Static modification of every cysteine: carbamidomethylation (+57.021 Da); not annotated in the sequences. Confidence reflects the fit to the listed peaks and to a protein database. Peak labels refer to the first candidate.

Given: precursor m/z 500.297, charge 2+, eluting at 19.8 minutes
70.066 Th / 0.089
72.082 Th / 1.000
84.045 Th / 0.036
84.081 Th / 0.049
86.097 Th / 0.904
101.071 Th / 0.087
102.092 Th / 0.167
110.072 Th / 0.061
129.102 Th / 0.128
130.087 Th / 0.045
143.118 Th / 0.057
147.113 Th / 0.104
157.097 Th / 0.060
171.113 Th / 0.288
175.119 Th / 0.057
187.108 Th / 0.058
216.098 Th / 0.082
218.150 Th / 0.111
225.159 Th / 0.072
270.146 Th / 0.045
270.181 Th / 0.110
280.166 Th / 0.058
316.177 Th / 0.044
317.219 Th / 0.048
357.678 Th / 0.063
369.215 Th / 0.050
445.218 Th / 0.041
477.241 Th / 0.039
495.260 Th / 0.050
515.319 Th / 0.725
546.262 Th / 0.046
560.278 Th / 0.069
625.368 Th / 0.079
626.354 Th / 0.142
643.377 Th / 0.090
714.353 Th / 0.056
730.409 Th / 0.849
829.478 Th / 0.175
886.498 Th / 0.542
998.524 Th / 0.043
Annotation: 147.113: y1, 218.150: y2, 317.219: y3, 515.319: y5, 643.377: y6, 730.409: y7, 829.478: y8, 886.498: y9, 171.113: b2, 270.181: b3, 129.102: y1-H2O, 130.087: y1-NH3, 625.368: y6-H2O, 626.354: y6-NH3, 143.118: a2, 157.097: internal GV, 187.108: internal VS, 216.098: internal SQ, 369.215: internal PTVA, 70.066: Imm-P, 72.082: Imm-V, 84.045: Imm-Q-NH3, 84.081: Imm-K-NH3, 86.097: Imm-L/I, 101.071: Imm-Q
Assignment: LGVSQPTVAK
How sure: 99%
Alternatives: nothing close
Modifications: none; Molecular formula: C44H78N12O14; Intensity explained: 87%; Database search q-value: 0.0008; Residues whose order the peaks leave open: P6-T7

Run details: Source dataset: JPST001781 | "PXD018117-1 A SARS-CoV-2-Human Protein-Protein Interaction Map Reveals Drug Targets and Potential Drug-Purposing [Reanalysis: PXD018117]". The peptides come from proteins digested with trypsin. Instrument | Q Exactive Plus.